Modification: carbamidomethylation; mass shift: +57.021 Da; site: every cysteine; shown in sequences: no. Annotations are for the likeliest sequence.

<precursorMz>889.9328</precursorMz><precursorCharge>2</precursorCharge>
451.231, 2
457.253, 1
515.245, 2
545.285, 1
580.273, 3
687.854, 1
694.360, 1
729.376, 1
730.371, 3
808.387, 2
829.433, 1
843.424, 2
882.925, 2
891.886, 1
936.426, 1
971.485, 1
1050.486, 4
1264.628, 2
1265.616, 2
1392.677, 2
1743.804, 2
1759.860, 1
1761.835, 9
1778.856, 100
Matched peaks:
451.231  y3
580.273  y4
808.387  y6
936.426  y7
1050.486  y8
1264.628  y9
1392.677  y10
515.245  b5
729.376  b6
843.424  b7
971.485  b8
1778.856  p
Proposed sequence: ADSLQK(hib)NQDLEFER
Probability: 90%
Other candidates: none
Molecular formula: C75H119N21O29 | Calculated mass: 1777.8483 Da | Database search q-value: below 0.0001 | Protein: Cytoplasmic aconitate hydratase (Aco1, P28271) | Residues: 136-149 | Observed mass: 1777.851 Da | Order not shown by the fragments: A1-L4, D9-L10, F12-R14

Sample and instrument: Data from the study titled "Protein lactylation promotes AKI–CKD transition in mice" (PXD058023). The sample material stems from Mus musculus. Recorded for this sample: material: kidney. Digestion: trypsin. Tandem mass spectra were obtained on timsTOF Pro. Peaks come from MaxQuant's processed lists, in which most multiply charged fragments are given as 1+.